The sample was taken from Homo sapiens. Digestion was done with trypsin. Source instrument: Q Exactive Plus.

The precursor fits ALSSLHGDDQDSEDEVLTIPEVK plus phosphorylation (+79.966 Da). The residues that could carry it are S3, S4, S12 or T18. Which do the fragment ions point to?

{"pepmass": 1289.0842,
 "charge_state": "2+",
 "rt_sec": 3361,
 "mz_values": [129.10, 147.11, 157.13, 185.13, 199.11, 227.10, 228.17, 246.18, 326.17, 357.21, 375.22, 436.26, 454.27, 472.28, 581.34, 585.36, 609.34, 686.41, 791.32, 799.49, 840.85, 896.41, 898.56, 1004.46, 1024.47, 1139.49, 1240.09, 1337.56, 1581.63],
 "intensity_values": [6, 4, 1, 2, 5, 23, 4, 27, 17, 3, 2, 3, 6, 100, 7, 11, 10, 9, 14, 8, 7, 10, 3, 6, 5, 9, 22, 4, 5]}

S12, not T18, is consistent with y6+ at 686.41, y7+ at 799.49 and y8+ at 898.56. Ion evidence (b6+ at 609.34, b9+ at 896.41 and b11+ at 1139.49) fits S12, not S4. It is S12, and not S3, that fits b6+ at 609.34, b9+ at 896.41 and b11+ at 1139.49. Site assignment: S12 (ALSSLHGDDQDS(ph)EDEVLTIPEVK).

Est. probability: 99%
Peaks accounted for: y1+ = 147.11; y2+ = 246.18; y3+ = 375.22; y5+ = 585.36; y6+ = 686.41; y7+ = 799.49; y8+ = 898.56; b2+ = 185.13; b5+ = 472.28; b6+ = 609.34; b9+ = 896.41; b10+ = 1024.47; b11+ = 1139.49; y1-H2O+ = 129.10; y2-H2O+ = 228.17; y3-H2O+ = 357.21; b5-H2O+ = 454.27; b13-H3PO4+ = 1337.56; b15-H3PO4+ = 1581.63; b15-H3PO4++ = 791.32; b16-H3PO4++ = 840.85; b19-H3PO4++ = 1004.46; a2+ = 157.13; a6+ = 581.34; parent-H3PO4++ = 1240.09; PE-CO internal = 199.11; PE internal = 227.10; PEV internal = 326.17